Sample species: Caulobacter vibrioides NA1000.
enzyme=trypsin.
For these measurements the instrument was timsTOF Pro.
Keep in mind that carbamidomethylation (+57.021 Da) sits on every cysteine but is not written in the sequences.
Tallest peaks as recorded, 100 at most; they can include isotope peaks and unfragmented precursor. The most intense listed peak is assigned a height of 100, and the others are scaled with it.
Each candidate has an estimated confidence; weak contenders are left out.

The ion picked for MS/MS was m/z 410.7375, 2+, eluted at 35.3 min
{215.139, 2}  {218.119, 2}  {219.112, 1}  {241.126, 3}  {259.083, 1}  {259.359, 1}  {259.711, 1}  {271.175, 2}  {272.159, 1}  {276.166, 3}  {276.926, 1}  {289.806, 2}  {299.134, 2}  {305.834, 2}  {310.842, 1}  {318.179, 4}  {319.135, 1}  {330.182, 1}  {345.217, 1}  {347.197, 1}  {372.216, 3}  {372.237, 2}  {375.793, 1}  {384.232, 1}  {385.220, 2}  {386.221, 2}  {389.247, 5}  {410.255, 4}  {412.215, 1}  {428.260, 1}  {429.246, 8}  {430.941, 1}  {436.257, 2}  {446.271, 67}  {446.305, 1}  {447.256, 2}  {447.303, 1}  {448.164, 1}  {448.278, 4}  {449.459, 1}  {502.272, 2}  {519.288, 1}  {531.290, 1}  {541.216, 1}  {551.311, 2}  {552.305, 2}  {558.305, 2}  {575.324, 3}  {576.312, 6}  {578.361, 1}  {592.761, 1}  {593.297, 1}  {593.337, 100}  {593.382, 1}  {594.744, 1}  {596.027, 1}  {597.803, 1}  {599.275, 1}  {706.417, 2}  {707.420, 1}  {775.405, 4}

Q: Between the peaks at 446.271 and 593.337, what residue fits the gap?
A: The spacing comes out at 147.066. That corresponds to phenylalanine (F), residue mass 147.068.

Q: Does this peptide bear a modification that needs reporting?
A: None to report.

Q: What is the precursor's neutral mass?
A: 819.460 Da, from (m/z − 1.00728) × 2.

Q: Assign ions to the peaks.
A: 276.166 is y2; 389.247 is y3; 446.271 is y4; 593.337 is y5; 706.417 is y6; 372.216 is y3-NH3; 428.260 is y4-H2O; 429.246 is y4-NH3; 575.324 is y5-H2O; 576.312 is y5-NH3; 215.139 is internal LT; 272.159 is internal GLT; 318.179 is internal GIF; 707.420 is y6+i

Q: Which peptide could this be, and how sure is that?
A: GGIFGLTR (very strong)